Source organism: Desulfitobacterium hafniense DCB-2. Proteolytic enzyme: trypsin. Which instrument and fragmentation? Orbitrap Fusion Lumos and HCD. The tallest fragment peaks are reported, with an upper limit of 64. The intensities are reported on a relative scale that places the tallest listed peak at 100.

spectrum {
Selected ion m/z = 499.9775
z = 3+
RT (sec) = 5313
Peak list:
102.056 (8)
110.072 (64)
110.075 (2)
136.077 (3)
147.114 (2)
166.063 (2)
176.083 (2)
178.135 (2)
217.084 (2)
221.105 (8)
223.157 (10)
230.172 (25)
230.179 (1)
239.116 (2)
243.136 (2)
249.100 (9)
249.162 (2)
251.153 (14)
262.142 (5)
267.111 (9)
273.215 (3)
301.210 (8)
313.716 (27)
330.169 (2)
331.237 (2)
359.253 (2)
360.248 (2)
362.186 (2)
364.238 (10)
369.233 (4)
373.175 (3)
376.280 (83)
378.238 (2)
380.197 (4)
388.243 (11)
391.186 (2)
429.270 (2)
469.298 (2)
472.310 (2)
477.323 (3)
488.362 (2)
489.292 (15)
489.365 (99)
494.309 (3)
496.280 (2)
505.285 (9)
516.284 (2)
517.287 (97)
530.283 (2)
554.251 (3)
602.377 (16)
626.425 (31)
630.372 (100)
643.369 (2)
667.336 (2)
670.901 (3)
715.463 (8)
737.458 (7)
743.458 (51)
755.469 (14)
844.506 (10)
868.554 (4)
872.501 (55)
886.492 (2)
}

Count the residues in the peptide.
It contains 9 residues.

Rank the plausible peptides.
(tmt)-ASELLEHLK(tmt)
Est. probability: 0.99
Alternative assignments: none in contention

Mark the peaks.
376.280  y1
489.365  y2
626.425  y3
313.716  y3++
755.469  y4
378.238  y4++
868.554  y5
301.210  b1
388.243  b2
517.287  b3
630.372  b4
743.458  b5
872.501  b6
505.285  b7++
359.253  y1-NH3
737.458  y4-H2O
369.233  y4-H2O++
496.280  b7-H2O++
273.215  a1
360.248  a2
489.292  a3
602.377  a4
715.463  a5
844.506  a6
217.084  SE internal
223.157  HL-CO internal
239.116  EH-CO internal
243.136  EL internal
249.100  EH-H2O internal
251.153  HL internal
267.111  EH internal
330.169  SEL internal
362.186  LEH-H2O internal
380.197  LEH internal
102.056  imm(E)
110.072  imm(H)
230.172  tag ion

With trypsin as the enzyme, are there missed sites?
None.

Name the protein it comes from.
Transcriptional regulator, MerR family (Dhaf_0114, B8FZA0), residues 154 to 162.

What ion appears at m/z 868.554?
The ion at m/z 868.554 is y5, corresponding to the last 5 residues (LEHLK), charge 1+.

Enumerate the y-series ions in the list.
y1, y2, y3, y4 and y5.